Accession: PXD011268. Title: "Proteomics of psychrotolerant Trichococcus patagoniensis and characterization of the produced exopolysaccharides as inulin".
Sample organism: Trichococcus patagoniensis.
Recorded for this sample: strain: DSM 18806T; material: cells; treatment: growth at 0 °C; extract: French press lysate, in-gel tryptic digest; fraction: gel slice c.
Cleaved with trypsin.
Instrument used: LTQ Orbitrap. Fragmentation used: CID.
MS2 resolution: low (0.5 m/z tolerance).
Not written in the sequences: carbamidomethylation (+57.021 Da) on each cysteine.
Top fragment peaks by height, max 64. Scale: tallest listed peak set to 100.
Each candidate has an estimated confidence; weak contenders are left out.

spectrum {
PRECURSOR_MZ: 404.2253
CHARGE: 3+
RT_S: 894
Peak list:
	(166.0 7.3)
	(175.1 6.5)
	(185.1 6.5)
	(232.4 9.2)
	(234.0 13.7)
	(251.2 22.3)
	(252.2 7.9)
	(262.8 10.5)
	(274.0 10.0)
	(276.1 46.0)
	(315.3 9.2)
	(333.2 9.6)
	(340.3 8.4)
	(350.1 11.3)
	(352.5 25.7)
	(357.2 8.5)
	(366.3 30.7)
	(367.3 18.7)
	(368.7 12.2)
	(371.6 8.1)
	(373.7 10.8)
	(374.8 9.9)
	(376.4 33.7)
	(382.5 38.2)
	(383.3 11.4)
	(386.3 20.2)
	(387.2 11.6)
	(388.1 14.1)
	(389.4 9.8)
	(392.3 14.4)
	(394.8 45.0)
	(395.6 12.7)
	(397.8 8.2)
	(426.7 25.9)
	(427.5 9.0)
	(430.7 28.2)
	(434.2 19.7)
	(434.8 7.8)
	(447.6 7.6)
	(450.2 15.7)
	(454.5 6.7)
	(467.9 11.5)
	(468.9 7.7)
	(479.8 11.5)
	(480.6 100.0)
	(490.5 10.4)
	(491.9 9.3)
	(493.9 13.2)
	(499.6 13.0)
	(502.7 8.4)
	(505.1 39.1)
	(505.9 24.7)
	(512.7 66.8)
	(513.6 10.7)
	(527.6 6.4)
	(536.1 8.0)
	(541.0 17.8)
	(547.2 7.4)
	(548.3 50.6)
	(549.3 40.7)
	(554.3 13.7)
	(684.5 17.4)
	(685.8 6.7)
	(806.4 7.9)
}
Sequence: HLDNASISVVR (confidence 0.60)
Precursor neutral mass: 1209.654 Da
Peak assignments: 480.6 y9++ or b4, 276.1 b5++, 376.4 b7++, 366.3 b3 or y7++, 251.2 b2, 175.1 y1